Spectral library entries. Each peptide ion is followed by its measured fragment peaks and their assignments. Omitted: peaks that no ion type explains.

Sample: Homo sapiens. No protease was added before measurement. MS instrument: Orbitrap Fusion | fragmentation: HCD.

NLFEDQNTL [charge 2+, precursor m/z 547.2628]
84.044 13 imm. E-H2O
86.096 67 imm. L/I
87.055 17 a1
88.039 15 imm. D
101.071 4 imm. Q
120.081 41 imm. F
132.102 41 y1
200.140 100 a2
215.139 6 y2-H2O
216.098 8 internal NT
228.134 50 b2
233.150 21 y2
244.093 8 internal DQ
249.123 8 internal FE-CO
277.118 11 internal FE
329.181 8 y3-H2O
347.192 5 y3
375.203 16 b3
392.145 4 internal FED
504.245 6 b4
520.204 5 internal FEDQ
572.266 4 y5-H2O
848.373 6 y7-H2O
861.370 6 b7
866.385 4 y7
Confidence in the match: 99%